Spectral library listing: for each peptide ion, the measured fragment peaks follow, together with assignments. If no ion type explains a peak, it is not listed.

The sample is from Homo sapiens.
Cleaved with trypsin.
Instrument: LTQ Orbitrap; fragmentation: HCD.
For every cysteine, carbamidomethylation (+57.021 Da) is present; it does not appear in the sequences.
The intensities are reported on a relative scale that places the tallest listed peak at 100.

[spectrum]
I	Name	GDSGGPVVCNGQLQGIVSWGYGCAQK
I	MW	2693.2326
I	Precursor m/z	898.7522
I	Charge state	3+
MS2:
(147.112 11%) (y1),
(159.091 17%) (W immonium),
(563.263 24%) (y5),
(570.251 32%) (b7),
(669.320 35%) (b8),
(726.326 21%) (y6),
(783.342 100%) (y7),
(829.352 9%) (b9),
(969.426 42%) (y8),
(1056.455 90%) (y9),
(1128.463 14%) (b12),
(1155.520 79%) (y10),
(1325.625 28%) (y12),
(1426.635 15%) (b15)
Estimated confidence: 0.99

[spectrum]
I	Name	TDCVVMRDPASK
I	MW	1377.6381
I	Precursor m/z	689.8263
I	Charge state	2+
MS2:
(129.102 11%) (y1-H2O),
(133.043 6%) (C(cam) immonium),
(147.113 11%) (y1),
(217.082 6%) (b2),
(234.145 25%) (y2),
(256.128 7%) (int. PAS),
(377.113 13%) (b3),
(384.226 5%) (y4-H2O),
(402.235 80%) (y4),
(476.181 6%) (b4),
(581.789 31%) (y10^2+),
(673.362 9%) (y6),
(681.319 12%) (precursor-NH3^2+),
(804.403 13%) (y7),
(903.471 25%) (y8),
(977.419 100%) (b8),
(1002.538 8%) (y9),
(1162.565 8%) (y10),
(1214.534 5%) (b11-H2O),
(1232.547 10%) (b11)
Estimated confidence: 0.99

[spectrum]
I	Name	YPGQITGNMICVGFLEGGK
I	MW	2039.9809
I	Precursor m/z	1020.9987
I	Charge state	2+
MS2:
(120.080 9%) (F immonium),
(129.102 9%) (y1-H2O),
(136.075 11%) (Y immonium),
(147.112 8%) (y1),
(186.087 6%) (int. GQ),
(204.133 10%) (y2),
(233.128 18%) (a2),
(242.150 4%) (int. QI),
(261.124 10%) (b2),
(261.155 57%) (y3),
(283.139 44%) (int. PGQ),
(299.170 6%) (int. GQI),
(317.127 5%) (int. CVG),
(318.143 9%) (b3),
(372.187 14%) (y4-H2O),
(390.197 42%) (y4),
(396.222 28%) (int. PGQI),
(418.207 11%) (a4),
(429.177 8%) (b4-NH3),
(446.202 45%) (b4),
(497.269 6%) (int. PGQIT),
(503.281 31%) (y5),
(531.292 36%) (a5),
(542.262 5%) (b5-NH3),
(559.284 39%) (b5),
(632.330 5%) (y6-H2O),
(650.347 17%) (y6),
(660.333 11%) (b6),
(689.360 5%) (y7-H2O),
(707.369 77%) (y7),
(717.358 7%) (b7),
(806.436 24%) (y8),
(831.393 7%) (b8),
(853.422 5%) (y16-H2O^2+),
(862.427 6%) (y16^2+),
(930.957 7%) (y18-NH3^2+),
(939.461 55%) (y18^2+),
(945.417 11%) (b9-NH3),
(962.436 15%) (b9),
(966.466 73%) (y9),
(1011.994 19%) (precursor-H2O^2+),
(1012.486 36%) (precursor-NH3^2+),
(1058.495 13%) (b10-NH3),
(1075.519 18%) (b10),
(1079.547 46%) (y10),
(1210.587 23%) (y11),
(1235.548 7%) (b11),
(1334.623 17%) (b12),
(1381.654 59%) (y13),
(1391.634 9%) (b13),
(1482.701 100%) (y14),
(1595.776 36%) (y15)
Estimated confidence: 0.99